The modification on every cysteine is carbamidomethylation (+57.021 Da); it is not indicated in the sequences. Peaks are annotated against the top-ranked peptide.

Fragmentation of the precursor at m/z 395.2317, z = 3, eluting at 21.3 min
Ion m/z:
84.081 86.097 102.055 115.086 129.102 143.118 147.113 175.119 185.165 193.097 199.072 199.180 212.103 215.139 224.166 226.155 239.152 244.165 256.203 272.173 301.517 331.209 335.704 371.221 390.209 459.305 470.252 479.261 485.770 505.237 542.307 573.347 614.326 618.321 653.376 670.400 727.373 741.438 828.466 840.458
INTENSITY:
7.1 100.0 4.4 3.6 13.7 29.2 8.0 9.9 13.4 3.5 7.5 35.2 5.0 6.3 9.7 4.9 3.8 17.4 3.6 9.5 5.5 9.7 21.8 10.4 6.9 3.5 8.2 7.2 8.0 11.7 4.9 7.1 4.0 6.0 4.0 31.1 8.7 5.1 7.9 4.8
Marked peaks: 175.119 = y1 | 331.209 = y3 | 459.305 = y4 | 573.347 = y5 | 670.400 = y6 | 335.704 = y6^2 | 741.438 = y7 | 371.221 = y7^2 | 828.466 = y8 | 479.261 = y9^2 | 653.376 = y6-17 | 470.252 = y9-18^2 | 199.180 = a2 | 212.103 = internal-PN | 84.081 = imm. K-17 | 86.097 = imm. L/I | 102.055 = imm. E
Top candidate: LIESAPNKGVR
Probability correct: 0.99
Mods: none | Monoisotopic mass: 1182.6721 Da | Precursor mass error: +1.0 ppm | Share of listed intensity explained: 59% | Bond coverage: 8 of 10 | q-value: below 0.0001 | Protein: GntR family transcriptional regulator (OGH68_09595, A0ABY6I414) | Position in protein: 60-70 | Neutral mass: 1182.673 Da

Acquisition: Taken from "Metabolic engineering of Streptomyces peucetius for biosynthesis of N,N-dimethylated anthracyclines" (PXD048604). The sample was taken from Streptomyces peucetius subsp. caesius. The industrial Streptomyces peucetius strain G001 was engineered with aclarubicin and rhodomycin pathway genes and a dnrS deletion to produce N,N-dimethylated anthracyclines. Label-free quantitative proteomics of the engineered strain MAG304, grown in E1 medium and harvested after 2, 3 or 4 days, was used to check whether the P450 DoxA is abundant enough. Proteolysis was carried out with trypsin. These are HCD spectra acquired on Q Exactive HF.